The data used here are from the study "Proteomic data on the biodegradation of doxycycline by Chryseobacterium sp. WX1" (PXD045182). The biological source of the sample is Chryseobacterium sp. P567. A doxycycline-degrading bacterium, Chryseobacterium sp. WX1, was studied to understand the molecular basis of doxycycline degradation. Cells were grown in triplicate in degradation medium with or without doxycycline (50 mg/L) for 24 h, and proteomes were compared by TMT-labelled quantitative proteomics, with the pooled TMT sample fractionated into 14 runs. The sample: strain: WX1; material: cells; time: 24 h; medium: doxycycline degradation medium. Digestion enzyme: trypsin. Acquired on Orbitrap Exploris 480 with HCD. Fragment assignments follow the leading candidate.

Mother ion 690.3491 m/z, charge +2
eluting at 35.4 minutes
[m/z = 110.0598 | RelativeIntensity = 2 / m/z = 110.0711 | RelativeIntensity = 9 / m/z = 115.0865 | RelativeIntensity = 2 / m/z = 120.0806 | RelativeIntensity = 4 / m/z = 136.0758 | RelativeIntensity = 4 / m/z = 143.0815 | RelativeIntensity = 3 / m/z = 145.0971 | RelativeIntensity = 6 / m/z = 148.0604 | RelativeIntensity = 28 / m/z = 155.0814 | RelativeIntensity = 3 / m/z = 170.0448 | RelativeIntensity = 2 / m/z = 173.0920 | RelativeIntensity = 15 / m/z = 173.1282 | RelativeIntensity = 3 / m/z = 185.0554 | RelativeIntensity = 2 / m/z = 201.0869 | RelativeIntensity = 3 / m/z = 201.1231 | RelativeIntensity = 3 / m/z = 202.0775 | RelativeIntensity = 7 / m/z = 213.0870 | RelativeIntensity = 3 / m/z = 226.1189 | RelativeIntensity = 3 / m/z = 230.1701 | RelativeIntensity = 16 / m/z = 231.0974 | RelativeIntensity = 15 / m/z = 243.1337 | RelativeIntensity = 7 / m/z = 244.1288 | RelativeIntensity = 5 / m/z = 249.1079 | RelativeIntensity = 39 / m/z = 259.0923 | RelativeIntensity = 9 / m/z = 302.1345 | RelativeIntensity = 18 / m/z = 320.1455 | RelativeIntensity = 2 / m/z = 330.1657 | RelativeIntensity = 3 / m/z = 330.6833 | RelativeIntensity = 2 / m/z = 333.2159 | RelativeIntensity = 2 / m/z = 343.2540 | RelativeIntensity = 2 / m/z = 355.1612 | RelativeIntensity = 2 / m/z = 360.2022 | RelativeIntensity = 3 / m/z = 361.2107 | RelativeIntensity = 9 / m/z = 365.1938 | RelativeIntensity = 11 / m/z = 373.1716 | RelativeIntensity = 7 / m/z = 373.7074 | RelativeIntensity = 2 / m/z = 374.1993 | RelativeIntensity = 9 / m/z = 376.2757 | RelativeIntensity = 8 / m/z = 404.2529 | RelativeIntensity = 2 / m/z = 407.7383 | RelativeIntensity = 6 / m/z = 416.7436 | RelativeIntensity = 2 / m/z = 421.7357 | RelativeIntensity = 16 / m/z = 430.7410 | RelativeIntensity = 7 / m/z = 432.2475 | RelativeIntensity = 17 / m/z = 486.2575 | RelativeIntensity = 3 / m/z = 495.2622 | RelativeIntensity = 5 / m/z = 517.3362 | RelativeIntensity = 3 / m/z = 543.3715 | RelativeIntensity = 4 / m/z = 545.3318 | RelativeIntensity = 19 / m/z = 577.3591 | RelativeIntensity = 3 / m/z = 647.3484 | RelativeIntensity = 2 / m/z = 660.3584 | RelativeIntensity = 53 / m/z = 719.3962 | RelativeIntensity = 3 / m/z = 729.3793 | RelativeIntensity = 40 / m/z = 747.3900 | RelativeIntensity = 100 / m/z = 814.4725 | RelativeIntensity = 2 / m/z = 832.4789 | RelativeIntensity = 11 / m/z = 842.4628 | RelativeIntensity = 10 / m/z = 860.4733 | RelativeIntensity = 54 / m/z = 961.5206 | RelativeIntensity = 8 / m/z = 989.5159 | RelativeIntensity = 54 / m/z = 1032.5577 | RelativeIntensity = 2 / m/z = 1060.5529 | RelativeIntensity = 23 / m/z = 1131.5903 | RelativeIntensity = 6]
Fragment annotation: 148.0604 [y1], 249.1079 [y2], 320.1455 [y3], 361.2107 [b1], 432.2475 [b2], 545.3318 [b3], 660.3584 [b4], 747.3900 [b5], 860.4733 [b6], 989.5159 [b7], 1060.5529 [b8], 1131.5903 [b9], 231.0974 [y2-H2O], 302.1345 [y3-H2O], 373.1716 [y4-H2O], 729.3793 [b5-H2O], 842.4628 [b6-H2O], 333.2159 [a1], 404.2529 [a2], 517.3362 [a3], 719.3962 [a5], 832.4789 [a6], 961.5206 [a7], 1032.5577 [a8], 115.0865 [internal AA-CO], 143.0815 [internal AA], 145.0971 [internal AT-CO], 155.0814 [internal AT-H2O], 173.0920 [internal AT], 173.1282 [internal SL-CO], 201.0869 [internal EA], 201.1231 [internal SL], 226.1189 [internal AAT-H2O], 243.1337 [internal LE], 244.1288 [internal AAT], 330.1657 [internal SLE], 230.1701 [whole tag]
Peptide matches:
- (+229.16)-MAIDSLEAATE (99%)
Mods: a TMT 6/10/11-plex tag on the N-terminus
Formula: C55[13C]4H99N12[15N]O22S
Monoisotopic mass: 1378.6853 Da
Share of listed intensity explained: 82%
Bond coverage: 10 of 10
Neutral mass: 1378.684 Da
Cleavage: one end was not made by the enzyme
Order not fixed by the main ion series: none